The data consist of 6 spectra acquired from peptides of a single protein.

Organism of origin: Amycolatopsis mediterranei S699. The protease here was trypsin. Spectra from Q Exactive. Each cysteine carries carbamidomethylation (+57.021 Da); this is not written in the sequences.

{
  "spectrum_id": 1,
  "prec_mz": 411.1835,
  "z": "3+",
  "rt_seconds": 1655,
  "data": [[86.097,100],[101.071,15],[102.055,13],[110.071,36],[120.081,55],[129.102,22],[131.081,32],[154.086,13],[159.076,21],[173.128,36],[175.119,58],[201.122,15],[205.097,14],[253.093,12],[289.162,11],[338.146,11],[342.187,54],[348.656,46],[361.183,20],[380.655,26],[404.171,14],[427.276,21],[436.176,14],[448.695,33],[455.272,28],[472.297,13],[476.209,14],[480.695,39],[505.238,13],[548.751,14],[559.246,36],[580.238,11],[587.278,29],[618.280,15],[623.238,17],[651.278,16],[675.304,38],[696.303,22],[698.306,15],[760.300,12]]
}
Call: ASLAEHM(ox)DADR (99%)
Ion assignments:
86.097  immonium L/I
102.055  immonium E
110.071  immonium H
131.081  a2+
159.076  b2+
175.119  y1+
338.146  int. AEH
348.656  y6-CH4SO++
361.183  y3+
380.655  y6++
448.695  y8-CH4SO++
476.209  y4+
480.695  y8++
559.246  y5-CH4SO+
623.238  y5+
696.303  y6-CH4SO+
760.300  y6+
Probably co-isolated: RGQIQAM(ox)EER, 3+, precursor 411.87. Ions: b3+ 342.187, b4+ 455.272, y4+ 580.238, y5+ 651.278

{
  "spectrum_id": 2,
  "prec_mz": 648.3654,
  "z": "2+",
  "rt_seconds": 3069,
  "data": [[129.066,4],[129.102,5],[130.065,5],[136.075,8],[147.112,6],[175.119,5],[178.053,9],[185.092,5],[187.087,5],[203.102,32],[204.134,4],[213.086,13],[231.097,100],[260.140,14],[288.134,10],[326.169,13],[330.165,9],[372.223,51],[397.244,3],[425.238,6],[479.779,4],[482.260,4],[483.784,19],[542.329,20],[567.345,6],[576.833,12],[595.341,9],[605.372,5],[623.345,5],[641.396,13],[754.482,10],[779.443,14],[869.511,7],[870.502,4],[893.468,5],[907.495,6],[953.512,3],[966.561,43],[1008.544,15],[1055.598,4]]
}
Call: TEVPDLVGLPAGK (99%)
Ion assignments:
129.066  int. AG
129.102  y1-H2O+
147.112  y1+
203.102  a2+
204.134  y2+
213.086  b2-H2O+
231.097  b2+
326.169  int. EVP
330.165  b3+
372.223  y4+
425.238  int. VPDL
482.260  int. PDLVG
483.784  y10++
542.329  y6+
595.341  int. PDLVGL
641.396  y7+
754.482  y8+
869.511  y9+
966.561  y10+

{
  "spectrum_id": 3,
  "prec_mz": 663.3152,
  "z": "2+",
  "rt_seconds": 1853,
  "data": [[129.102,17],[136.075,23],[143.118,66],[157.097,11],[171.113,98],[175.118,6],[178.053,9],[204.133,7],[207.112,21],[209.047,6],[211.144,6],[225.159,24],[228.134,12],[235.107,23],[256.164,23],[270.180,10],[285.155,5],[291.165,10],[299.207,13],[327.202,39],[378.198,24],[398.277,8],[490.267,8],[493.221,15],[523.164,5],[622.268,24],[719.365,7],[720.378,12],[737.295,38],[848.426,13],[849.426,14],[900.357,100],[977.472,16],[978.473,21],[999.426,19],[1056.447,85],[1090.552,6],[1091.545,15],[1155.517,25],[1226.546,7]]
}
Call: VAVGVYDEDSSGK (99%)
Ion assignments:
129.102  y1-H2O+
136.075  immonium Y
143.118  a2+
157.097  int. VG
171.113  b2+
204.133  y2+
228.134  int. AVG
256.164  int. VGV
270.180  b3+
291.165  y3+
299.207  a4+
327.202  b4+
378.198  y4+
493.221  y5+
523.164  int. YDED
622.268  y6+
737.295  y7+
900.357  y8+
999.426  y9+
1056.447  y10+
1155.517  y11+
1226.546  y12+

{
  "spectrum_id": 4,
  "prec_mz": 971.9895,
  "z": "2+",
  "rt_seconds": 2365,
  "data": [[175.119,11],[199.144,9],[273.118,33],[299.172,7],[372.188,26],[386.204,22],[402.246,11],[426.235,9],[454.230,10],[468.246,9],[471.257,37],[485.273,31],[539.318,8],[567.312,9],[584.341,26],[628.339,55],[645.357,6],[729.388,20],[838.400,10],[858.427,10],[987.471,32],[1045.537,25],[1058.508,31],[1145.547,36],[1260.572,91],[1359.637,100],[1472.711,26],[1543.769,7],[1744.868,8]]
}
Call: VVSNAIVDSAEETPEGAVR (99%)
Ion assignments:
175.119  y1+
199.144  b2+
273.118  int. SNA
299.172  int. NAI
372.188  int. VSNA
386.204  int. SNAI
402.246  y4+
454.230  b5-NH3+
471.257  b5+
567.312  b6-NH3+
584.341  b6+
628.339  y6+
729.388  y7+
858.427  y8+
987.471  y9+
1058.508  y10+
1145.547  y11+
1260.572  y12+
1359.637  y13+
1472.711  y14+
1543.769  y15+

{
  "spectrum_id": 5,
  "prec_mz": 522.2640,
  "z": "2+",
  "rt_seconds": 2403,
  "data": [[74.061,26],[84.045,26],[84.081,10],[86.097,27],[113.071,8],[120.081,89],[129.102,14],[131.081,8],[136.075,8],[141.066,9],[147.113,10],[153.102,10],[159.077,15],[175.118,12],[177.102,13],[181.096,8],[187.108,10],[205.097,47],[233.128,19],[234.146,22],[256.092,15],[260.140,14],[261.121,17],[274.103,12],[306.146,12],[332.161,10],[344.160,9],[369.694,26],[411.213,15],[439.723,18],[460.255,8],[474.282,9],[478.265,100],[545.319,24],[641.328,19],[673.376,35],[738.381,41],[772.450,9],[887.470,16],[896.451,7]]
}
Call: FGTPYPFSK (99%)
Ion assignments:
74.061  immonium T
84.081  immonium K-NH3
120.081  immonium F
129.102  y1-H2O+
131.081  int. GT-CO
136.075  immonium Y
141.066  int. GT-H2O
147.113  y1+
159.077  int. GT
177.102  a2+
205.097  b2+
233.128  int. PY-CO
234.146  y2+
261.121  int. PY
306.146  b3+
332.161  int. PFS
369.694  y6++
411.213  y7-H2O++
439.723  y8-H2O++
460.255  y4-H2O+
478.265  y4+
641.328  y5+
738.381  y6+
896.451  y8+

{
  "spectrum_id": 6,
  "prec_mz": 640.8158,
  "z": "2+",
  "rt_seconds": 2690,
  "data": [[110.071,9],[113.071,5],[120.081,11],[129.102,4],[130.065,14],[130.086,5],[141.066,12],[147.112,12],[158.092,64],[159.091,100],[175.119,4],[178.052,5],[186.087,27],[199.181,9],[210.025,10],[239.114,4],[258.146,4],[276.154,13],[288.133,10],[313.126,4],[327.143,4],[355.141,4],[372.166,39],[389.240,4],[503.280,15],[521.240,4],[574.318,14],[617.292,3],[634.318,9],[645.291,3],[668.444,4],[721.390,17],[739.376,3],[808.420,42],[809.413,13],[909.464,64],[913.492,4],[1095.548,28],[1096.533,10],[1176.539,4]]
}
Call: NAWTSFANIEK (99%)
Ion assignments:
120.081  immonium F
129.102  y1-H2O+
130.086  y1-NH3+
147.112  y1+
158.092  a2+
159.091  immonium W
186.087  b2+
258.146  y2-H2O+
276.154  y2+
288.133  int. WT
355.141  b3-NH3+
372.166  b3+
389.240  y3+
503.280  y4+
574.318  y5+
721.390  y6+
808.420  y7+
909.464  y8+
1095.548  y9+

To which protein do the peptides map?
Aminopeptidase N (RAM_34975, A0A9R0P384).

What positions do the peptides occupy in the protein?
VVSNAIVDSAEETPEGAVR (164-182), ASLAEHMDADR (225-235), FGTPYPFSK (251-259), NAWTSFANIEK (347-357), VAVGVYDEDSSGK (493-505), TEVPDLVGLPAGK (521-533).

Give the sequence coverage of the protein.
9% coverage, from 76 of 855 residues.